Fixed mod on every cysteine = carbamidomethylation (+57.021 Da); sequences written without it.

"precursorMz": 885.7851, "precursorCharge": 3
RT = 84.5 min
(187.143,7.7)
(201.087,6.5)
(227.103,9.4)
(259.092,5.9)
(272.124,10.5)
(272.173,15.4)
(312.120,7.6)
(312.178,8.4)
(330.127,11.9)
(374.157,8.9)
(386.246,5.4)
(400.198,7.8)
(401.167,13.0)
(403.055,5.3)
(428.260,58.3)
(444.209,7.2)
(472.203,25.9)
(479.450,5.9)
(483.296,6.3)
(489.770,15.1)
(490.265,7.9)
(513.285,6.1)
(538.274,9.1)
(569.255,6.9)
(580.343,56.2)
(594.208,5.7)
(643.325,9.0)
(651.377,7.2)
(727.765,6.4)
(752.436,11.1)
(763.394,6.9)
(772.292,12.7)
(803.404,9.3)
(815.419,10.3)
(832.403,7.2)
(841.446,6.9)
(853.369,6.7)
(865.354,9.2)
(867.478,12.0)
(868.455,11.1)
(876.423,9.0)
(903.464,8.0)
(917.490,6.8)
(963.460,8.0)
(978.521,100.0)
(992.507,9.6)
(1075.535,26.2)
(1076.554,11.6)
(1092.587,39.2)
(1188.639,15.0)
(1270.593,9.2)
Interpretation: AAEEAPPPAEGLTSAATIPETAPPPAAK
How sure: highly likely, 90%
Modified residues: none
Calculated monoisotopic mass: 2654.3439 Da
Matched intensity: 50%
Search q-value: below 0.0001
Measured neutral mass: 2654.333 Da
Residues whose order the peaks leave open: A1-E3, P7-E10, G11-I18, P19-E20, P25-K28
Labelled peaks: 201.087 AE internal; 227.103 PE internal; 259.092 EE internal; 272.124 b3; 312.120 AEE-H2O internal; 330.127 AEE internal; 386.246 y4; 401.167 b4; 444.209 a5; 472.203 b5; 483.296 y5; 489.770 y10²⁺; 569.255 b6; 580.343 y6; 651.377 y7; 752.436 y8; 963.460 b10; 978.521 y10; 1092.587 y23²⁺

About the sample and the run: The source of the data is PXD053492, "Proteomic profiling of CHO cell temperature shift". Taxonomy: Cricetulus griseus. Recorded for this sample: strain: CHO-K1 (monoclonal antibody producing); material: cells; medium: SFM-II; treatment: temperature shift to 31 °C. Proteins were digested with trypsin. The fragmentation method was HCD, and the measurements were made on Orbitrap Eclipse.